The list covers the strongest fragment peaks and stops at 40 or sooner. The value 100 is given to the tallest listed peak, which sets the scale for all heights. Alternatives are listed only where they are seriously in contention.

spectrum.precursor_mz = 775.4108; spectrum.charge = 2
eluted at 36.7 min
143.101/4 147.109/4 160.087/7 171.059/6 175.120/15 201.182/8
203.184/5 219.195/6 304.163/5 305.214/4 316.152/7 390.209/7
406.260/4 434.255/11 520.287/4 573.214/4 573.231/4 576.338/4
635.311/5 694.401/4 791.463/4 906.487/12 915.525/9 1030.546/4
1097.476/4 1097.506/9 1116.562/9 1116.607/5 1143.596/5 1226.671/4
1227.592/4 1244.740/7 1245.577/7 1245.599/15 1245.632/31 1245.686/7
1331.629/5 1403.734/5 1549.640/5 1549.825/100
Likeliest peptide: [+304.2054]-EAAIWELEER (probable, 90%)
Modified residues: an iTRAQ 8-plex tag on the N-terminus; Calculated mass: 1548.8091 Da; Precursor error: -1.3 ppm; Matched intensity: 41%; Backbone bonds with an ion: 4 of 9; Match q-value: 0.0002; Protein match: STE20-like serine/threonine-protein kinase (Slk, O54988)
Explained peaks:
143.101/4(?) 147.109/4(?) 160.087/7(?) 171.059/6(?) 175.120/15(y1) 201.182/8(?)
203.184/5(?) 219.195/6(?) 304.163/5(y2) 305.214/4(tag ion) 316.152/7(?) 390.209/7(?)
406.260/4(a1) 434.255/11(b1) 520.287/4(?) 573.214/4(?) 573.231/4(?) 576.338/4(b3)
635.311/5(?) 694.401/4(?) 791.463/4(?) 906.487/12(?) 915.525/9(?) 1030.546/4(?)
1097.476/4(?) 1097.506/9(?) 1116.562/9(y9) 1116.607/5(?) 1143.596/5(?) 1226.671/4(?)
1227.592/4(?) 1244.740/7(?) 1245.577/7(?) 1245.599/15(?) 1245.632/31(?) 1245.686/7(?)
1331.629/5(?) 1403.734/5(?) 1549.640/5(?) 1549.825/100(parent)

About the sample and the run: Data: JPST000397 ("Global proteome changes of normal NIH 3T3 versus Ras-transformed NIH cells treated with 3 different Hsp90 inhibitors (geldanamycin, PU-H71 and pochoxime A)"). The specimen is from Mus musculus. Sample conditions: material: cultured fibroblast cells; time: 24 h treatment; medium: DMEM with 10% fetal bovine serum; mixed in run: normal NIH-3T3 and Ras-transformed NIH-3T3 cells treated with vehicle (DMSO), geldanamycin, PU-H71 or pochoxime A. Cleavage enzyme: trypsin. Instrument of acquisition: TripleTOF 5600.